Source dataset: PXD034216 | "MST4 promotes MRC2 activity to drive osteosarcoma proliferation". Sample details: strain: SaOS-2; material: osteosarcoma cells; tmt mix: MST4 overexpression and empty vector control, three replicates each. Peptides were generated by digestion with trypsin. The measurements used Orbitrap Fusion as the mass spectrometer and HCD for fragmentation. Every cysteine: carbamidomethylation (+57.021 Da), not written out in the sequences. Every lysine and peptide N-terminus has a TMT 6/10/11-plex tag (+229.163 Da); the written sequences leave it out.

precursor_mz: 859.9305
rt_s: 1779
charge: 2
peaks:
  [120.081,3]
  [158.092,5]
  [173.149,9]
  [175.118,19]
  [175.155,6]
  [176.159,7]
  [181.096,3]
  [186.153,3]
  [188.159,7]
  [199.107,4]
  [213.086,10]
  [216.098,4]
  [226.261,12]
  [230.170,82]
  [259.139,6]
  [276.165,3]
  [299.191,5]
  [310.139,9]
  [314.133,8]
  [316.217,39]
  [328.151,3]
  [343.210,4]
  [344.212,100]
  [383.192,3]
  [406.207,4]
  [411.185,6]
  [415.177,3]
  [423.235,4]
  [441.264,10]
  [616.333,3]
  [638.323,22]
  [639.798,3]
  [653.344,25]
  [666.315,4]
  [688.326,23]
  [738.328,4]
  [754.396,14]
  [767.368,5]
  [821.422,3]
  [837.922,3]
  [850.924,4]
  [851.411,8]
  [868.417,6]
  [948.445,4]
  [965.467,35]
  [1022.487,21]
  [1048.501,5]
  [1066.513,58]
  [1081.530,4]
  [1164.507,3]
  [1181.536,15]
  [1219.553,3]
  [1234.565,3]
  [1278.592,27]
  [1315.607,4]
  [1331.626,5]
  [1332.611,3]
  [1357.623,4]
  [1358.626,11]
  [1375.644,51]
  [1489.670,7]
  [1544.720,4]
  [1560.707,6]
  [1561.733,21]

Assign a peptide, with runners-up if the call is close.
#1 NPPDTPTESQFTR | very high

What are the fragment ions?
* 175.12 = y1
* 276.17 = y2
* 423.24 = y3
* 638.32 = y5
* 767.37 = y6
* 868.42 = y7
* 965.47 = y8
* 1066.51 = y9
* 1181.54 = y10
* 1278.59 = y11
* 639.80 = y11^2+
* 1375.64 = y12
* 688.33 = y12^2+
* 344.21 = b1
* 441.26 = b2
* 653.34 = b4
* 754.40 = b5
* 1081.53 = b8
* 158.09 = y1-17
* 259.14 = y2-17
* 406.21 = y3-17
* 948.45 = y8-17
* 1048.50 = y9-18
* 1164.51 = y10-17
* 1357.62 = y12-18
* 1358.63 = y12-17
* 316.22 = a1
* 850.92 = precursor-18^2+
* 851.41 = precursor-17^2+
* 181.10 = TP-18 internal
* 199.11 = TP internal
* 213.09 = PD internal
* 216.10 = SQ internal
* 310.14 = PPD internal
* 314.13 = PDT internal
* 328.15 = PTE internal
* 411.19 = PPDT internal
* 120.08 = F immonium
* 230.17 = whole tag